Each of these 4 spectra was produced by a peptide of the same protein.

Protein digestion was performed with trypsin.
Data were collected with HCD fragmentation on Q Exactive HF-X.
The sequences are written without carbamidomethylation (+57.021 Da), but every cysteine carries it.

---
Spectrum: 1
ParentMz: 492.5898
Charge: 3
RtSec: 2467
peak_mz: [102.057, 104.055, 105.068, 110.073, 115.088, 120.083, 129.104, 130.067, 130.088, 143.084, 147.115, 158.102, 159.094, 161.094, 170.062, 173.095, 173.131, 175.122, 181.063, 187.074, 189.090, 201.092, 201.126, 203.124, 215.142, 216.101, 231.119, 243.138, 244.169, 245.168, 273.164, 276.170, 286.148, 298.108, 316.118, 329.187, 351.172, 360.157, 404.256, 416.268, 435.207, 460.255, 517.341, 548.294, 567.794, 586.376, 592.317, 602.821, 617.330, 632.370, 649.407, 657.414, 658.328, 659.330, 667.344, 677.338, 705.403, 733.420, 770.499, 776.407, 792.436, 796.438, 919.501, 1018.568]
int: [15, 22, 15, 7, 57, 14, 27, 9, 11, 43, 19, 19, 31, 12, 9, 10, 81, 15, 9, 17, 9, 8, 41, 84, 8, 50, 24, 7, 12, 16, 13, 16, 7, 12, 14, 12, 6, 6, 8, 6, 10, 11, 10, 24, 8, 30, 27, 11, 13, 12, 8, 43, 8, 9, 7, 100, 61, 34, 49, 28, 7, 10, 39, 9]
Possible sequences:
  AAEGEVWTDLKEK (firm)
Identified fragments:
102.057: E immonium
115.088: a2
129.104: y1-H2O
130.088: y1-NH3
143.084: b2
147.115: y1
159.094: W immonium
298.108: internal EGE-H2O
316.118: internal EGE
404.256: y3
460.255: y7++
517.341: y4
602.821: y10++
632.370: y5
667.344: y11++
733.420: y6
919.501: y7
1018.568: y8
Probable second peptide in the scan: SQLAGIIQR, charge 2, m/z 493.30; its peaks: y1 175.122, b2 216.101, b3 329.187, y3 416.268, y5 586.376, y6 657.414, y7 770.499

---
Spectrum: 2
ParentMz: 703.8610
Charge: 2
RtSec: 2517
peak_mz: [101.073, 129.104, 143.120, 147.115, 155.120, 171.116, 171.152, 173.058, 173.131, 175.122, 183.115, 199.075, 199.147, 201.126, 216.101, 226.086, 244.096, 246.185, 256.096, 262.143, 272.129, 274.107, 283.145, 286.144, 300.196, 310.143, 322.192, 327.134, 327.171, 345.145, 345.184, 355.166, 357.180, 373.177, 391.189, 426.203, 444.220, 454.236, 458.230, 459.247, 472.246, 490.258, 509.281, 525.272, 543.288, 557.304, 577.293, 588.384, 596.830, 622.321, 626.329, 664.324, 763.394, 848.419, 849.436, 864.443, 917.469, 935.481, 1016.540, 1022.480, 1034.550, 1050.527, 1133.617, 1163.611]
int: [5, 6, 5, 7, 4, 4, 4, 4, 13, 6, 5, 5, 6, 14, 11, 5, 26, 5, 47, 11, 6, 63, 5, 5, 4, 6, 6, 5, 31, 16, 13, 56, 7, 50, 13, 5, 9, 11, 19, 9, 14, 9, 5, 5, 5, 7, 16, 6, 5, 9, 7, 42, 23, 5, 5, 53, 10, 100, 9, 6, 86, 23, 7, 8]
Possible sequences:
  GDTVVATVSSVEDK (good)
Identified fragments:
129.104: y1-H2O
143.120: internal VA-CO
147.115: y1
171.116: internal VA
171.152: internal VV-CO
173.058: b2
173.131: internal TV-CO
183.115: internal TV-H2O
199.147: internal VV
201.126: internal TV
256.096: b3-H2O
262.143: y2
274.107: b3
300.196: internal TVV
345.184: a4
355.166: b4-H2O
373.177: b4
391.189: y3
454.236: b5-H2O
472.246: b5
490.258: y4
525.272: b6-H2O
543.288: b6
577.293: y5
626.329: b7-H2O
664.324: y6
763.394: y7
864.443: y8
917.469: b10
935.481: y9
1016.540: b11
1034.550: y10
1133.617: y11

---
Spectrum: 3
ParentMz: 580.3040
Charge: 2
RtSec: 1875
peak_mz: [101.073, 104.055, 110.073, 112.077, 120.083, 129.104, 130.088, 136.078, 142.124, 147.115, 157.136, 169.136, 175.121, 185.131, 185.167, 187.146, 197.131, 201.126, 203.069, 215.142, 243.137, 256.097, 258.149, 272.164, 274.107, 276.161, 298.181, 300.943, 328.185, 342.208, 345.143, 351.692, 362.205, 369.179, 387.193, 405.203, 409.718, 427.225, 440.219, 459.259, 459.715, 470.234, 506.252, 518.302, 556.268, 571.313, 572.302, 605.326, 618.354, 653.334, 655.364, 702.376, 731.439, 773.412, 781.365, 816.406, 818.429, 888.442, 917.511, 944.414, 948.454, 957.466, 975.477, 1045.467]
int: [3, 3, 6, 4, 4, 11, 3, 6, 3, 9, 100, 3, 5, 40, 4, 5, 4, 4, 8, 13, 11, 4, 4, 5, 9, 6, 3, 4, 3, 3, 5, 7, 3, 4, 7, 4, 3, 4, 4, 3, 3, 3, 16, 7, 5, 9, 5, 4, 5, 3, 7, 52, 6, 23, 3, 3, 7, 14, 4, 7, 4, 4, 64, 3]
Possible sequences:
  ALSDAPVTEEK (firm)
Identified fragments:
129.104: y1-H2O
130.088: y1-NH3
147.115: y1
157.136: a2
169.136: internal PV-CO
185.131: b2
197.131: internal PV
201.126: internal LS
203.069: internal SD
256.097: internal SDA-H2O
258.149: y2-H2O
272.164: b3
274.107: internal SDA
276.161: y2
298.181: internal PVT
351.692: y6++
369.179: b4-H2O
387.193: b4
405.203: y3
427.225: internal PVTE
440.219: b5-H2O
506.252: y4
556.268: internal PVTEE
605.326: y5
702.376: y6
773.412: y7
888.442: y8
957.466: y9-H2O
975.477: y9

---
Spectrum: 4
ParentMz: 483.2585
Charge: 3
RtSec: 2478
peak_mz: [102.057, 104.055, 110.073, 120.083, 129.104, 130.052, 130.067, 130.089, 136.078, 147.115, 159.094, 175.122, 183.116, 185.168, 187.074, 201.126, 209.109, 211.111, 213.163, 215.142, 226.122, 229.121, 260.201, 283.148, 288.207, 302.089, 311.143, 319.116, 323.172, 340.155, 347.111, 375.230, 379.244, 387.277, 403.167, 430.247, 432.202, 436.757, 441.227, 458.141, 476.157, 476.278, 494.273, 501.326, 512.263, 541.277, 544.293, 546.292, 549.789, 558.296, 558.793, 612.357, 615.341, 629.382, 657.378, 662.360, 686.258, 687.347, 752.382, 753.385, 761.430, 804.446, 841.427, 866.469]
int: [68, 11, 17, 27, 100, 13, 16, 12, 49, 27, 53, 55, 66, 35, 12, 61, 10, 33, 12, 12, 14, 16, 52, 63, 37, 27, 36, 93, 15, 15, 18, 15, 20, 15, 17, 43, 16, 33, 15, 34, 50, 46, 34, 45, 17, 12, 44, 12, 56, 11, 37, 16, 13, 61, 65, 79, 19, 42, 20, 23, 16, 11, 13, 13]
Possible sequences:
  TKAAEGEVWTDLK (firm)
Identified fragments:
102.057: E immonium
129.104: y1-H2O
130.089: y1-NH3
147.115: y1
159.094: W immonium
260.201: y2
323.172: y5-NH3++
375.230: y3
476.278: y4
558.296: b6
662.360: y5
687.347: b7
761.430: y6

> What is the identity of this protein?
30S ribosomal protein S1 (rpfA, A0A1D2LUN4, Brochothrix thermosphacta).

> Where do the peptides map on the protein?
GDTVVATVSSVEDK (16-29), TKAAEGEVWTDLK (84-96), AAEGEVWTDLKEK (86-98), ALSDAPVTEEK (343-353).

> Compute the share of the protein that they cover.
That is 40 of 393 residues, so 10%.